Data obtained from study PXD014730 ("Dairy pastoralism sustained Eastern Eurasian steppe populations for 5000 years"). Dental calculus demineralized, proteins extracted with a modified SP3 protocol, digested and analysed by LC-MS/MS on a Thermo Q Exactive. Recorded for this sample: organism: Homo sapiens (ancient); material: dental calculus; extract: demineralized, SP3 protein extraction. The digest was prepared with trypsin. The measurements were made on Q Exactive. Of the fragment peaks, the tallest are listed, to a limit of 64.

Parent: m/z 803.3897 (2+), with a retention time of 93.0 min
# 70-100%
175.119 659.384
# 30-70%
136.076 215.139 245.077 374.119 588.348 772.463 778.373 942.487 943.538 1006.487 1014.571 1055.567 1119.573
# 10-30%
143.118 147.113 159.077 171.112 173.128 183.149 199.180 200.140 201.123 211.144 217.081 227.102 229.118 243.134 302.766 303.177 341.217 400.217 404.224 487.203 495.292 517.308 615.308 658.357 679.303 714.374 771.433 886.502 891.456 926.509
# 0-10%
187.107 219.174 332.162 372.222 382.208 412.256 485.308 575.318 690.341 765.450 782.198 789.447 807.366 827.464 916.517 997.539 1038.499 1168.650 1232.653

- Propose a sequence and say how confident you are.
  DEELLDLVEM[Oxidation]EVR
Est. probability: 99%

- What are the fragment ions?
  - 175.119: y1
- 217.081: a2
- 245.077: b2
- 374.119: b3
- 487.203: b4
- 615.308: y5-64
- 679.303: y5
- 714.374: y6-64
- 778.373: y6
- 827.464: y7-64
- 891.456: y7
- 942.487: y8-64
- 1006.487: y8
- 1038.499: b9-18
- 1055.567: y9-64
- 1119.573: y9
- 1168.650: y10-64
- 1232.653: y10

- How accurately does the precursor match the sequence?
  Calc. m/z 803.3875, error +2.8 ppm.

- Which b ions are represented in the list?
  b2, b3 and b4.